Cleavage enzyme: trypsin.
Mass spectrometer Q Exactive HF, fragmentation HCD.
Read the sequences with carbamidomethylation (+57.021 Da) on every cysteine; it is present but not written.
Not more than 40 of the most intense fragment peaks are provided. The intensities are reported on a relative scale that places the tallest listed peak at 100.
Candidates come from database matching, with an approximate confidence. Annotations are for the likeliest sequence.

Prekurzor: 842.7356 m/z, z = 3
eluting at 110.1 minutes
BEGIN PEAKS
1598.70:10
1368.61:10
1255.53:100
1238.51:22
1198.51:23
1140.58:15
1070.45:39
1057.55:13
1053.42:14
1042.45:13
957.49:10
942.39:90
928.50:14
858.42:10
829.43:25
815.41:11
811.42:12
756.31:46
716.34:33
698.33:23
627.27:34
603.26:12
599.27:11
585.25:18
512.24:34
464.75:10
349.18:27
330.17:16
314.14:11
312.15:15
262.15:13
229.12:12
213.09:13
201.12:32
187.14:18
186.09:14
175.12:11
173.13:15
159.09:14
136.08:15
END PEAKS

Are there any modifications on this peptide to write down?
No reportable modification.

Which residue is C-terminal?
Residue: arginine (R).

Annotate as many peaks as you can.
1255.53	y10
942.39	y7
756.31	y6
1070.45	y8
512.24	y4
627.27	y5
716.34	b7
201.12	b2
349.18	y3
829.43	b8
1198.51	y9
698.33	b7-H2O
1238.51	y10-NH3
330.17	int(ETV)
1140.58	b11-H2O
136.08	imm(Y)
312.15	int(ETV-H2O)
173.13	a2
186.09	int(GQ)
928.50	b9
1053.42	y8-NH3
159.09	imm(W)
262.15	y2
811.42	b8-H2O
229.12	int(VE)
314.14	int(GQQ)
599.27	b6-H2O
175.12	y1
1598.70	y13
1368.61	y11

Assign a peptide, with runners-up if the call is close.
1) ISADETVLVETIGQQWEDYSSR [0.99]

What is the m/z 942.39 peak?
m/z 942.39 is identified as y7, representing the last 7 residues (WEDYSSR), charge 1+.